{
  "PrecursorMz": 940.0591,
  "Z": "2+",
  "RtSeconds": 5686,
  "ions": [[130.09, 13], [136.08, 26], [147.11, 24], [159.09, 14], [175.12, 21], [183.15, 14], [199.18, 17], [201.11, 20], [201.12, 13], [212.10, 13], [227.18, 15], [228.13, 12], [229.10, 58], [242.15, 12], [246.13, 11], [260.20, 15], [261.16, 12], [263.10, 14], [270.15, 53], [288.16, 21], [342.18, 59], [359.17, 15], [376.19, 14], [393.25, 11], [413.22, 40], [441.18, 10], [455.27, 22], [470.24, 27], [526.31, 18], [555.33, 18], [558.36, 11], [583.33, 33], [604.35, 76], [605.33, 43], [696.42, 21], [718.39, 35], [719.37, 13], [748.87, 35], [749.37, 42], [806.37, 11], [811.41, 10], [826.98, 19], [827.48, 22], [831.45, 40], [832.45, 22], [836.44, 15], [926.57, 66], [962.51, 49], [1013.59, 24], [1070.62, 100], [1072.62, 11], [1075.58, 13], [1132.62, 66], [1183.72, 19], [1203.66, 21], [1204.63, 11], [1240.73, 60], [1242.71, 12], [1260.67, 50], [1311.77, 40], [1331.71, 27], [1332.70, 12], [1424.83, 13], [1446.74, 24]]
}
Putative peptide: LLPMLAGIGSPGTIQAVLK (almost certain)
Mods: none
Calculated mass: 1878.1012 Da
Explained intensity: 40%
Bonds covered: 11 of 18
Stretches of unproven order: P3-M4, P11-I14, Q15-V17
Peaks accounted for: 130.09 = y1-NH3 | 147.11 = y1 | 199.18 = a2 | 227.18 = b2 | 228.13 = internal-GIG | 242.15 = internal-LAG | 260.20 = y2 | 342.18 = internal-LPM | 413.22 = internal-PMLA | 455.27 = b4 | 470.24 = internal-PMLAG | 558.36 = y5 | 583.33 = internal-PMLAGI | 696.42 = b7 | 826.98 = y17(2+) | 827.48 = y17(2+) iso1 | 926.57 = y9 | 1013.59 = y10 | 1070.62 = y11 | 1183.72 = y12 | 1240.73 = y13 | 1311.77 = y14 | 1424.83 = y15
Apparently also in the isolation window: SSIFDAGAGIMLNPNFVK [z=2] - 288.16 = b3 | 393.25 = y3 | 604.35 = y5 | 718.39 = y6 | 806.37 = b9 | 962.51 = y8 | 1132.62 = y10 | 1203.66 = y11 | 1260.67 = y12 | 1331.71 = y13 | 1446.74 = y14

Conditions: organism=Ectocarpus siliculosus. Experimental condition: strain: Ec32; material: histones from isolated nuclei; extract: acid-extracted histones, SDS-PAGE gel band, protease digest. Digestion of the proteins employed trypsin. These are HCD spectra acquired on Q Exactive HF-X.